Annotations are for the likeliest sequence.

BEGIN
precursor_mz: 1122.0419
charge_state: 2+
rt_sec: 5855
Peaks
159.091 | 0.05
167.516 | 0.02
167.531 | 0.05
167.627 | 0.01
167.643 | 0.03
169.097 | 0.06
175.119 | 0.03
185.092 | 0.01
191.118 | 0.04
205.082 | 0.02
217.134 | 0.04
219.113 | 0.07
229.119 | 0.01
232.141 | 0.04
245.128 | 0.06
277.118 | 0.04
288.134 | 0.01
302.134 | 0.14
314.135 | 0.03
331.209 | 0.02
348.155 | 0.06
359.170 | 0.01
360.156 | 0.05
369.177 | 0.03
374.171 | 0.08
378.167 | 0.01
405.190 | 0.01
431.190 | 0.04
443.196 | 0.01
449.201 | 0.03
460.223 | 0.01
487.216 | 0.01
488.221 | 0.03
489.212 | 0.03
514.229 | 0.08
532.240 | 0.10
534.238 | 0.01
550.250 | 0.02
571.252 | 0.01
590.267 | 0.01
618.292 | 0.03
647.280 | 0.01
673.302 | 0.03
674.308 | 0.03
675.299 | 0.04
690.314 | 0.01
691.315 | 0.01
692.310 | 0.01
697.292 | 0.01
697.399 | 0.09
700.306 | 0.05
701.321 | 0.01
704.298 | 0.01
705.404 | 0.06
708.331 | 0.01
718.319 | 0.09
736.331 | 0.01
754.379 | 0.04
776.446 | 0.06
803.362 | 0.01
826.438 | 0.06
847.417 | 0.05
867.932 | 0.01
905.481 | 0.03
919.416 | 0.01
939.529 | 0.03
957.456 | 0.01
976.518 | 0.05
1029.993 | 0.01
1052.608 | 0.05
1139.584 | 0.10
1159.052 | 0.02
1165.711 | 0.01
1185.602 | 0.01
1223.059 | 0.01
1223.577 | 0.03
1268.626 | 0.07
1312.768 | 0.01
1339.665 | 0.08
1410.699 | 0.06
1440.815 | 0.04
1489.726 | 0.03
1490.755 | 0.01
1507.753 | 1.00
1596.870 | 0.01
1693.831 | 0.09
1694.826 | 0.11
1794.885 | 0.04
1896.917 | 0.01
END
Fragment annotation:
1507.753 y15+
1694.826 y16+ isotope
1139.584 y11+
532.240 b5-H2O+
1693.831 y16+
718.319 b6-H2O+
1339.665 y13+
1268.626 y12+
219.113 b2+
776.446 y8+
705.404 y7+
1410.699 y14+
348.155 b3+
169.097 PA internal
976.518 y10+
847.417 y16++
159.091 immonium W
360.156 FET-H2O internal
232.141 y2+
191.118 a2+
277.118 FE internal
1794.885 y17+
431.190 b4-H2O+
754.379 y15++
175.119 y1+
369.177 PAAE internal
905.481 y9+
449.201 b4+
550.250 b5+
331.209 y3+
736.331 b6+
708.331 a6+
288.134 TW internal
378.167 FET internal
Top candidate: AFETTWPAAEYAEAGGFLVGR - 99%
Chemical formula: C104H147N25O31
Theoretical neutral mass: 2242.0695 Da
Matched intensity: 64%
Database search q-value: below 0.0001
Species: Paracoccus denitrificans
Measured neutral mass: 2242.069 Da

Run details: The sample was sourced from Paracoccus denitrificans SD1. Conditions of this sample: material: cells. The protease used was trypsin. Data were collected with HCD fragmentation on Orbitrap Exploris 480.